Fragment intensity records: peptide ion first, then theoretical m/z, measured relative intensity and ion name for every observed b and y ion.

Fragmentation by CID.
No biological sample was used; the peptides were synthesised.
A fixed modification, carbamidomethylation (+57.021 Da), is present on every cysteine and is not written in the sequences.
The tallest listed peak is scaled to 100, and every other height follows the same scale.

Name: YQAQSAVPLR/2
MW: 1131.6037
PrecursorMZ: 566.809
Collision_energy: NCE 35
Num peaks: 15
175.119 4 y1
292.129 29 b2
363.166 12 b3
385.256 100 y3
484.324 27 y4
485.277 10 y9²⁺
491.225 20 b4
555.361 8 y5
578.257 4 b5
642.393 25 y6
649.294 10 b6
748.362 43 b7
770.452 22 y7
841.489 75 y8
958.499 4 b9

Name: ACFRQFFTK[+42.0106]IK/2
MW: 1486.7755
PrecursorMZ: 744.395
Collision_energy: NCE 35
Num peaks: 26
232.075 1 b2
260.197 15 y2
379.143 2 b3
413.247 1 y6²⁺
430.302 21 y3
477.276 2 y7²⁺
479.224 1 b7²⁺
529.747 2 b8²⁺
531.350 30 y4
535.245 19 b4
555.327 7 y8²⁺
614.800 30 b9²⁺
628.861 16 y9²⁺
663.303 16 b5
671.342 9 b10²⁺
678.419 21 y5
708.876 8 y10²⁺
810.372 28 b6
825.487 13 y6
953.545 19 y7
957.440 62 b7
1058.488 45 b8
1109.647 3 y8
1228.593 100 b9
1256.715 6 y9
1341.677 94 b10

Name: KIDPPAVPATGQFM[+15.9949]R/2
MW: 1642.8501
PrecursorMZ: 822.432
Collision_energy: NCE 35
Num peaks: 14
357.213 19 b3
595.803 2 y11²⁺
622.356 2 b6
644.329 100 y12²⁺
701.843 3 y13²⁺
721.424 15 b7
735.376 3 b14²⁺
758.385 4 y14²⁺
923.440 33 y8
1022.509 4 y9
1093.546 2 y10
1190.599 5 y11
1287.651 54 y12
1402.678 2 y13

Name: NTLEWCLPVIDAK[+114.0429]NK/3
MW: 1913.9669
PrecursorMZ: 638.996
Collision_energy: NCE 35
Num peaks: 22
216.098 9 b2
261.156 4 y2
329.182 6 b3
345.182 2 y5²⁺
401.725 8 y6²⁺
458.225 12 b4
499.785 56 y8²⁺
503.294 6 y3
556.327 9 y9²⁺
574.331 11 y4
689.358 25 y5
729.382 64 y11²⁺
793.903 81 y12²⁺
802.442 21 y6
804.334 5 b6
827.917 4 b13²⁺
850.445 100 y13²⁺
884.938 2 b14²⁺
901.510 9 y7
917.419 6 b7
998.563 16 y8
1113.540 6 b9

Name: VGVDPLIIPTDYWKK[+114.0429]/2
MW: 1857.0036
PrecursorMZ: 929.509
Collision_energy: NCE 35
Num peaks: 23
371.193 6 b4
389.251 3 y2
575.330 3 y3
581.329 4 b6
694.413 24 b7
695.890 4 y10²⁺
738.393 7 y4
744.417 23 y11²⁺
801.930 3 y12²⁺
807.497 33 b8
853.420 2 y5
879.975 1 y14²⁺
904.550 2 b9
954.468 1 y6
1051.521 100 y7
1120.625 3 b11
1164.605 53 y8
1277.689 9 y9
1283.688 1 b12
1390.773 1 y10
1469.767 2 b13
1487.826 13 y11
1597.862 2 b14